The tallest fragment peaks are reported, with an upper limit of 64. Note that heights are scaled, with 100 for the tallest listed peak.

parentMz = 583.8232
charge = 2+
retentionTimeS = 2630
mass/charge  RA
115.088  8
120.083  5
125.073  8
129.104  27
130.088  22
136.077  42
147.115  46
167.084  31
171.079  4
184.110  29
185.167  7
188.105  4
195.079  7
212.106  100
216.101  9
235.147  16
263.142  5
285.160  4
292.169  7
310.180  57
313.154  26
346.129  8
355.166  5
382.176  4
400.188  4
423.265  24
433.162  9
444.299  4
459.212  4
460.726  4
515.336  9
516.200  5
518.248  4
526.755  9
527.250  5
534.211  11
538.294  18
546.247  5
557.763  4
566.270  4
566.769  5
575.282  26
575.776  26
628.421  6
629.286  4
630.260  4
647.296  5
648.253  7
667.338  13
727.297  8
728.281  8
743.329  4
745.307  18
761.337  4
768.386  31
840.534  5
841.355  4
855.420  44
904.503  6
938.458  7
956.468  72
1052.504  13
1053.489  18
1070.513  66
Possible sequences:
1. YVEM[+15.9949]IAAVVR, 90%
Mods: oxidation on M4
Intensity explained: 9%
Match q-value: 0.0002
Protein match: Phosphoglucosamine mutase (glmM, A0ABS7V340)
Residues: 440-449
Neutral mass: 1165.632 Da
Stretches of unproven order: Y1-V2, E3-M4, A7-R10
Fragment assignments: 444.299 = y4 | 515.336 = y5 | 628.421 = y6 | 904.503 = y8 | 263.142 = b2 | 235.147 = a2 | 136.077 = imm(Y)

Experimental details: Conditions of this sample: material: bacterial cells; medium: meat simulation medium; time: exponential growth phase. Cleavage enzyme: trypsin. Mass spectrometer Q Exactive HF-X, fragmentation HCD.